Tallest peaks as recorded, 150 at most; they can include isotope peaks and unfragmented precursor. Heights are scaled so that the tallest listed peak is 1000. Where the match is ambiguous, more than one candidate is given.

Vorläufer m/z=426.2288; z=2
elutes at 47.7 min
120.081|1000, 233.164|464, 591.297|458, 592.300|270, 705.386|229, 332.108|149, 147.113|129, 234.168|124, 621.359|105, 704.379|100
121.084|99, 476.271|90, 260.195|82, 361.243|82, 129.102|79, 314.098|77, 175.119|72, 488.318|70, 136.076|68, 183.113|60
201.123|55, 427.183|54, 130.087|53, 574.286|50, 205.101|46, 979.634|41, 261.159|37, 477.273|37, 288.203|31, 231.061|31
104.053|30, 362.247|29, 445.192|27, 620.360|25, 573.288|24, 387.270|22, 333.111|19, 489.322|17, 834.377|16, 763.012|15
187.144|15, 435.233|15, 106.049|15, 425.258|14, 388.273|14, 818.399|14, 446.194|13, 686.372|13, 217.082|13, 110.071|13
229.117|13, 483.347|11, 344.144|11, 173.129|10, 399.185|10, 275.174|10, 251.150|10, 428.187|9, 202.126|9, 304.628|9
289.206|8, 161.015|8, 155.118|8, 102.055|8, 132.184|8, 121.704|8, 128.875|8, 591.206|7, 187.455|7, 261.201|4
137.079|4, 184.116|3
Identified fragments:
mz,ion
147.113,y1
260.195,y2
361.243,y3
476.271,y4
591.297,y5
704.379,y6
261.159,b2
129.102,y1-H2O
130.087,y1-NH3
573.288,y5-H2O
686.372,y6-H2O
233.164,a2
201.123,int. ID-CO
217.082,int. DT
229.117,int. ID
231.061,int. DD
314.098,int. DDT-H2O
332.108,int. DDT
344.144,int. IDD
445.192,int. IDDT
120.081,Imm-F
121.084,Imm-F isotope
202.126,int. ID-CO isotope
234.168,a2 isotope
261.201,y2 isotope
333.111,int. DDT isotope
362.247,y3 isotope
446.194,int. IDDT isotope
477.273,y4 isotope
592.300,y5 isotope
Top candidate: FIDDTLK 0.99
Mods: none; Precursor mass error: -0.7 ppm; Bond coverage: 6 of 6; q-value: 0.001; From protein: Citrate synthase (Cs2, Q95TZ4); Species: Drosophila melanogaster; Neutral mass: 850.443 Da

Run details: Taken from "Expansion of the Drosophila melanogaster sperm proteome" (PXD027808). The sample under study is from Drosophila melanogaster. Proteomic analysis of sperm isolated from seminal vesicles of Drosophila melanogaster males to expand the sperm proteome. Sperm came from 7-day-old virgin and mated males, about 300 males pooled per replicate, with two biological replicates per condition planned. Conditions of this sample: strain: w1118; material: sperm from seminal vesicles; time: 7 days old; medium: cornmeal medium. Proteolytic enzyme: trypsin. Data were collected on Q Exactive.